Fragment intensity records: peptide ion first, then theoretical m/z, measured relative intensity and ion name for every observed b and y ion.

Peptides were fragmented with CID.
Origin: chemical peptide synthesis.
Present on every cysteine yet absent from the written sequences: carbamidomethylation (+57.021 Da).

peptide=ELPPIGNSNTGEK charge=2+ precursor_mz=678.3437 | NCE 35
mz 243.134 relInt 3 ion b2
mz 276.155 relInt 1 ion y2
mz 333.177 relInt 3 ion y3
mz 340.187 relInt 1 ion b3
mz 375.175 relInt 1 ion y7^2
mz 434.225 relInt 3 ion y4
mz 437.239 relInt 1 ion b4
mz 460.228 relInt 1 ion y9^2
mz 550.324 relInt 4 ion b5
mz 557.280 relInt 999 ion y11^2
mz 607.345 relInt 2 ion b6
mz 613.822 relInt 1 ion y12^2
mz 635.299 relInt 10 ion y6
mz 721.388 relInt 1 ion b7
mz 749.342 relInt 8 ion y7
mz 806.364 relInt 53 ion y8
mz 808.420 relInt 2 ion b8
mz 919.448 relInt 3 ion y9
mz 922.463 relInt 1 ion b9
mz 1016.501 relInt 19 ion y10
mz 1023.511 relInt 1 ion b10
mz 1080.532 relInt 1 ion b11
mz 1113.553 relInt 19 ion y11
mz 1209.575 relInt 2 ion b12
mz 1226.638 relInt 1 ion y12

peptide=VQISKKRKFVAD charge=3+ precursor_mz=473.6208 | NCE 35
mz 134.045 relInt 2 ion y1
mz 205.082 relInt 20 ion y2
mz 228.134 relInt 142 ion b2
mz 290.160 relInt 1 ion y5^2
mz 304.150 relInt 3 ion y3
mz 341.218 relInt 20 ion b3
mz 342.724 relInt 1 ion b6^2
mz 368.211 relInt 4 ion y6^2
mz 428.250 relInt 9 ion b4
mz 432.259 relInt 22 ion y7^2
mz 451.219 relInt 9 ion y4
mz 484.822 relInt 7 ion b8^2
mz 496.306 relInt 12 ion y8^2
mz 539.822 relInt 186 ion y9^2
mz 556.345 relInt 1 ion b5
mz 558.356 relInt 17 ion b9^2
mz 579.314 relInt 10 ion y5
mz 596.364 relInt 999 ion y10^2
mz 607.890 relInt 76 ion b10^2
mz 643.409 relInt 110 ion b11^2
mz 660.393 relInt 405 ion y11^2
mz 684.440 relInt 3 ion b6
mz 735.415 relInt 5 ion y6
mz 863.510 relInt 6 ion y7
mz 968.636 relInt 1 ion b8
mz 991.605 relInt 1 ion y8
mz 1078.637 relInt 1 ion y9

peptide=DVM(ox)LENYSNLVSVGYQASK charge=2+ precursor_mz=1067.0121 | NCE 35
mz 305.182 relInt 17 ion y3
mz 362.138 relInt 30 ion b3
mz 433.241 relInt 62 ion y4
mz 469.751 relInt 2 ion y9^2
mz 475.222 relInt 20 ion b4
mz 526.293 relInt 2 ion y10^2
mz 583.314 relInt 1 ion y11^2
mz 596.304 relInt 62 ion y5
mz 604.265 relInt 40 ion b5
mz 653.325 relInt 999 ion y6
mz 708.362 relInt 3 ion y13^2
mz 718.308 relInt 17 ion b6
mz 752.394 relInt 165 ion y7
mz 765.383 relInt 4 ion y14^2
mz 839.426 relInt 985 ion y8
mz 881.371 relInt 106 ion b7
mz 886.447 relInt 11 ion y16^2
mz 938.494 relInt 214 ion y9
mz 959.964 relInt 9 ion y17^2
mz 968.403 relInt 35 ion b8
mz 1009.499 relInt 9 ion y18^2
mz 1051.578 relInt 80 ion y10
mz 1082.446 relInt 16 ion b9
mz 1165.621 relInt 69 ion y11
mz 1195.530 relInt 125 ion b10
mz 1252.653 relInt 142 ion y12
mz 1294.598 relInt 272 ion b11
mz 1381.630 relInt 40 ion b12
mz 1415.717 relInt 45 ion y13
mz 1480.699 relInt 83 ion b13
mz 1529.759 relInt 49 ion y14
mz 1537.720 relInt 13 ion b14
mz 1658.802 relInt 13 ion y15
mz 1700.784 relInt 10 ion b15
mz 1771.886 relInt 7 ion y16
mz 1828.842 relInt 4 ion b16
mz 1899.879 relInt 3 ion b17
mz 1918.922 relInt 1 ion y17
mz 1986.911 relInt 2 ion b18